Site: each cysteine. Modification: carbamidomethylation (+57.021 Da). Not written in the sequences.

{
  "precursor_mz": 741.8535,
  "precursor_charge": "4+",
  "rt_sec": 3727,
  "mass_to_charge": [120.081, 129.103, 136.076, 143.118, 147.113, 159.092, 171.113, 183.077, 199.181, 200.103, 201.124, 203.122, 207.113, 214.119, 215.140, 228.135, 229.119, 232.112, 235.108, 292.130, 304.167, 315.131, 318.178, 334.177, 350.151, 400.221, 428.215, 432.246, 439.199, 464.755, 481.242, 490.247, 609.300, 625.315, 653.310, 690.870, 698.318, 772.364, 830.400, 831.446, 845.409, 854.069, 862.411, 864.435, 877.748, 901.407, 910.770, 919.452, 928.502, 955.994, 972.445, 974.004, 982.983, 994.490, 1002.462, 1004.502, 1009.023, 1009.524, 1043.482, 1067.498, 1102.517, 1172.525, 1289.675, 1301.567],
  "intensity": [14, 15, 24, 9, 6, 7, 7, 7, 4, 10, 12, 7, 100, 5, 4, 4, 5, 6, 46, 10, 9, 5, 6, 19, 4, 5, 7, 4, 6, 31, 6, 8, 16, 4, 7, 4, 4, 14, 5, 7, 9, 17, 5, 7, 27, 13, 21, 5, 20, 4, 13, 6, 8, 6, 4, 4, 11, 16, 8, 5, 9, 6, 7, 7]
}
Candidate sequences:
1) SFVAGADIAEMKDKTVEEAAEYGAYGNK (secure, 99%)
Elemental formula: C129H198N32O46S | Monoisotopic mass: 2963.3859 Da | Precursor mass error: -0.3 ppm | Share of listed intensity explained: 63% | Backbone bonds with an ion: 14 of 27 | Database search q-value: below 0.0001
Peak identities:
| m/z | ion |
|---|---|
| 120.081 | imm. F |
| 129.103 | y1-H2O |
| 136.076 | imm. Y |
| 143.118 | VA-CO internal |
| 147.113 | y1 |
| 171.113 | VA internal |
| 200.103 | AGA internal |
| 201.124 | TV internal |
| 207.113 | a2 |
| 228.135 | VAG internal |
| 229.119 | DI internal |
| 235.108 | b2 |
| 292.130 | YGA internal |
| 315.131 | AGAD internal |
| 318.178 | y3 |
| 334.177 | b3 |
| 481.242 | y4 |
| 609.300 | y6 |
| 772.364 | y7 |
| 854.069 | y24+++ |
| 877.748 | y25+++ |
| 901.407 | y8 |
| 910.770 | y26+++ |
| 972.445 | y9 |
| 1043.482 | y10 |
| 1102.517 | y20++ |
| 1172.525 | y11 |
| 1301.567 | y12 |

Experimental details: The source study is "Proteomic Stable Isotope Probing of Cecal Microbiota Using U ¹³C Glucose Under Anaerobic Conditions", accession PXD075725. Sample conditions: organism: mouse cecal microbiota; treatment: 100% U-13C glucose labelling; medium: deoxygenated M9 medium with 0.3 g/L sodium thioglycolate; setting: anaerobic incubation. Digested with trypsin. MS2 spectra: HCD, acquired on Orbitrap Fusion Lumos.